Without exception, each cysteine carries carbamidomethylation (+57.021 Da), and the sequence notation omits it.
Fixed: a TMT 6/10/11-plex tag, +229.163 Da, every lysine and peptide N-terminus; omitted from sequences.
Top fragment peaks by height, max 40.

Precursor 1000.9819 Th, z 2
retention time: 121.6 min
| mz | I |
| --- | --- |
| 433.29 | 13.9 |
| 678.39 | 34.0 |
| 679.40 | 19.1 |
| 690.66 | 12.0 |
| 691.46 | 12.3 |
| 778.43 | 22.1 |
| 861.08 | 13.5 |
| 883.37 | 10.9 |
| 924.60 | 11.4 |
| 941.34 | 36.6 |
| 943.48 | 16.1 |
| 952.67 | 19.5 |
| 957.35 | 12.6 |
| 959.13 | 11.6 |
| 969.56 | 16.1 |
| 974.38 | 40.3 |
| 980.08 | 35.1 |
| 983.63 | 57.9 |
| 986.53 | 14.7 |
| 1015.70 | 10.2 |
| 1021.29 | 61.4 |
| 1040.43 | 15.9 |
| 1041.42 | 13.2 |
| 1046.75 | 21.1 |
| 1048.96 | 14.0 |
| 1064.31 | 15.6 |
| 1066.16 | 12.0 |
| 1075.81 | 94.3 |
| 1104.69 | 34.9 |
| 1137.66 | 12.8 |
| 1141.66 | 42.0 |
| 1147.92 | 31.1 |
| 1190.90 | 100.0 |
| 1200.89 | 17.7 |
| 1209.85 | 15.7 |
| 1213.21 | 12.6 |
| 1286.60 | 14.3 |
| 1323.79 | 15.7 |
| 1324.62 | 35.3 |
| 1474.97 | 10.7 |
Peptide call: DFADWYLEQLNSDR (prob. 0.90)
Molecular formula: C87[13C]4H130N21[15N]O29
Matched intensity: 12%
Cleavages seen: 3 of 13
Assigned peaks: 974.38 y8, 1137.66 y9, 1323.79 y10, 678.39 b4, 679.40 b4 isotope

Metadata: Origin (species): Homo sapiens. The sample: fraction: 5. Protease for the digest: trypsin. The instrument in this experiment was Orbitrap Fusion Lumos; ions were fragmented by CID. Low-resolution MS/MS; allow 0.5 m/z on fragment masses.